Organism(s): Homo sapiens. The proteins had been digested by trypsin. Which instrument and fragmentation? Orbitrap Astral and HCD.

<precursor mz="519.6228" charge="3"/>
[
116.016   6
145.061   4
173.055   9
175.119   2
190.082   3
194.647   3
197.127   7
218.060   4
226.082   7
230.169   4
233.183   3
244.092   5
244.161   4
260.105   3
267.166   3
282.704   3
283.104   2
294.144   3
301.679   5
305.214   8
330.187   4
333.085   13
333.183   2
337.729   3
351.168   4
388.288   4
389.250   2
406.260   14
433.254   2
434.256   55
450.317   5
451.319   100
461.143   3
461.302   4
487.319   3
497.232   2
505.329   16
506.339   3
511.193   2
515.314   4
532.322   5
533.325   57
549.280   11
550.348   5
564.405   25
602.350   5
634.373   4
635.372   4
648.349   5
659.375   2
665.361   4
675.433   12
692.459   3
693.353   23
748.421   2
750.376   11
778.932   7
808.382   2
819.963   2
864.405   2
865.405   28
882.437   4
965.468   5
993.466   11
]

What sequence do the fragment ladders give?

In neutral form, the 3+ precursor at m/z 519.6228 has a mass of 1555.847 Da.

y ions, from the C-terminus, starting at water plus a proton (19.018):
y1 451.319: +432.301 = K(+304.21)
y2 564.405: +113.086 = L/I
y3 692.459: +128.054 = Q
From the last y ion to the whole peptide (MH+): 864.39 = an unread stretch

Stepping through the b ions from the N-terminus, beginning from a proton (1.007):
b1 434.256: +433.249 = E with the terminal +304.21
b2 533.325: +99.069 = V
b3 693.353: +160.028 = C(+57.02)
b4 750.376: +57.023 = G
b5 865.405: +115.029 = D
b6 993.466: +128.061 = Q
Gap from the last b ion to MH+ - H2O: 545.38 = a mass that would fit K(+304.21) + L/I

The peptide in the match is [TMTpro]-EVC[Carbamidomethyl]GDQIK[TMTpro], at 1555.853 Da by calculation. Note that the steps do not separate L from I.

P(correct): 99%
Annotation: 451.319 = y1 | 564.405 = y2 | 282.704 = y2²⁺ | 692.459 = y3 | 434.256 = b1 | 533.325 = b2 | 693.353 = b3 | 750.376 = b4 | 865.405 = b5 | 993.466 = b6 | 675.433 = y3-NH3 | 515.314 = b2-H2O | 406.260 = a1 | 505.329 = a2 | 665.361 = a3 | 965.468 = a6 | 778.932 = parent²⁺ | 145.061 = internal GD-CO | 173.055 = internal GD | 218.060 = internal C[Carbamidomethyl]G | 244.092 = internal DQ | 260.105 = internal VC[Carbamidomethyl] | 333.085 = internal C[Carbamidomethyl]GD | 461.143 = internal C[Carbamidomethyl]GDQ | 305.214 = intact tag